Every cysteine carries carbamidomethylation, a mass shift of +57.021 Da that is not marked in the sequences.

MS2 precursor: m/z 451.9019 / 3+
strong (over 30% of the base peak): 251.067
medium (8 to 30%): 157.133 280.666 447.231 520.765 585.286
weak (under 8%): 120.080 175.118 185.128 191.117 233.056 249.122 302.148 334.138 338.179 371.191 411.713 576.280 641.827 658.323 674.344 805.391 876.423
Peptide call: ALEFAFDAASRR
ID confidence: 99%
PTMs: none; Precursor error: +0.1 ppm; Bonds covered: 8 of 11
Labelled peaks: 585.286 y10²⁺, 157.133 a2, 520.765 y9²⁺, 280.666 y5²⁺, 447.231 y8²⁺, 576.280 y10-H2O²⁺, 185.128 b2, 411.713 y7²⁺, 120.080 imm(F), 175.118 y1, 658.323 y6-NH3, 805.391 y7-NH3, 641.827 y11²⁺, 338.179 y6²⁺, 876.423 y8-NH3, 334.138 internal-AFD

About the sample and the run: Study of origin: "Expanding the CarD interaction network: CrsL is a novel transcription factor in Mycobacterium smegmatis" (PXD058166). Source species: Mycolicibacterium smegmatis. Sample details: material: cells; genotype: ApeB-FLAG; treatment: anhydrotetracycline induction; dose: 10 ng/mL anhydrotetracycline; time: stationary phase (24 h); medium: Middlebrook 7H9 with 0.2% glycerol and 0.05% Tween 80; extract: anti-FLAG immunoprecipitation eluate. The peptides come from proteins digested with trypsin. Note that the data were acquired on Orbitrap Fusion Lumos with HCD fragmentation.